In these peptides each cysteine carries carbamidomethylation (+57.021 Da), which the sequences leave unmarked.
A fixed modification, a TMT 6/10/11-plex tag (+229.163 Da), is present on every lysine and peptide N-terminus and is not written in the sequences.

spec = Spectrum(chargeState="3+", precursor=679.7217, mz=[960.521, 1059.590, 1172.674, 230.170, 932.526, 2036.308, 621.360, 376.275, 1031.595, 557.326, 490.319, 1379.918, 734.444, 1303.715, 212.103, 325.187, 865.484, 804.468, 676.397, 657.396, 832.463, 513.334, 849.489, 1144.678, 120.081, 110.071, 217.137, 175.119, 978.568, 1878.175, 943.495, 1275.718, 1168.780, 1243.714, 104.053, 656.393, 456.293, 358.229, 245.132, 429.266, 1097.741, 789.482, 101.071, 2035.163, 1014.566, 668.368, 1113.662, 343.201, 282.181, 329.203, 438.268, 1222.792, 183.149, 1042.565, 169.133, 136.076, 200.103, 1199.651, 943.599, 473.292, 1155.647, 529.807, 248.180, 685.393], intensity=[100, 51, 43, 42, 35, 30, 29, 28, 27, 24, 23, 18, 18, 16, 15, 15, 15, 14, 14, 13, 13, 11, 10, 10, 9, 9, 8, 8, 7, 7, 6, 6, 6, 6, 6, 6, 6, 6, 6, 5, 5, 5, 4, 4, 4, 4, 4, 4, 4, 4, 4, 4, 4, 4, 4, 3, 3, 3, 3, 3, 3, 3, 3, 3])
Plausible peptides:
  RGQNFQVLMIMNK	99%
Elemental formula: C84[13C]8H155N23[15N]2O22S2 | Mass error: +0.2 ppm | Share of listed intensity explained: 68% | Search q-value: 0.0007 | Protein: Protein-glutamine gamma-glutamyltransferase E (TGM3, Q08188) | Position in protein: 34-46 | Organism: Homo sapiens | Measured neutral mass: 2036.143 Da | Order not shown by the fragments: R1-N4
Peak annotations:
960.521  b6
1059.590  b7
1172.674  b8
230.170  cleaved tag
932.526  a6
621.360  y3
376.275  y1
1031.595  a7
490.319  y2
734.444  y4
1303.715  b9
865.484  y5
804.468  a5
657.396  a4
832.463  b5
1144.678  a8
120.081  imm. F
217.137  int(LM-CO)
978.568  y6
943.495  b6-NH3
1275.718  a9
104.053  imm. M
245.132  int(LM)
101.071  imm. Q
668.368  b4-NH3
343.201  b4 2+
1042.565  b7-NH3
473.292  y2-NH3
1155.647  b8-NH3
685.393  b4

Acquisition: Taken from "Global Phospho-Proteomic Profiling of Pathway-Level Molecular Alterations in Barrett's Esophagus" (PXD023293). The sample originates from Homo sapiens. Sample conditions: material: esophageal biopsy; multiplexed: Barrett's esophagus, paired adjacent normal and non-Barrett's control biopsies. The proteins had been digested by trypsin. The instrument in this experiment was Q Exactive HF-X. Multiply charged fragments may be listed at their singly charged m/z, since the data were charge-deconvoluted.